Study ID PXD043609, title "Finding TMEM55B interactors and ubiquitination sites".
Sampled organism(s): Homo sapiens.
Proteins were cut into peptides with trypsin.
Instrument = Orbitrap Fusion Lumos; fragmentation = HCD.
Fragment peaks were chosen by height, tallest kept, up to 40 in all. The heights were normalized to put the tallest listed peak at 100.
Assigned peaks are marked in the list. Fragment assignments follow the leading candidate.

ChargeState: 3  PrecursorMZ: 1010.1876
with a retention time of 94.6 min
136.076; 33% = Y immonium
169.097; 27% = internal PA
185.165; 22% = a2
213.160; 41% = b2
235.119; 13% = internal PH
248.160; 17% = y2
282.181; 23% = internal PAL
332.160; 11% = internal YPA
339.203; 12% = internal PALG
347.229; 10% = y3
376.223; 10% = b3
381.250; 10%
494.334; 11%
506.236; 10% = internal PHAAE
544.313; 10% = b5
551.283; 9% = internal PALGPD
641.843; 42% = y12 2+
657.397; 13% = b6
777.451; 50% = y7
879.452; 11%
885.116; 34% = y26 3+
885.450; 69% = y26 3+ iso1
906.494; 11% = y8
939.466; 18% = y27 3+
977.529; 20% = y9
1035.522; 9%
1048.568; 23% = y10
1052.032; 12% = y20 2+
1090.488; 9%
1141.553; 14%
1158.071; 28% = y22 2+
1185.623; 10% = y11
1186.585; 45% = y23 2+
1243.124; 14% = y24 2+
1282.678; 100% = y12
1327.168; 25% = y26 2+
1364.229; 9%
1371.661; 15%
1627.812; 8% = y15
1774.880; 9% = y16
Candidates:
1. VLYPALGPDGSALFDMVPHAAEPGYLVTK (confidence 0.99)
Mods: none
Chemical formula: C141H214N32O40S
Bonds covered: 16 of 28
Taxon: Homo sapiens
Observed mass: 3027.541 Da
Residues whose order the peaks leave open: V1-L2, P4-A5, P8-D9, G10-L13, D15-V17, P23-L26, T28-K29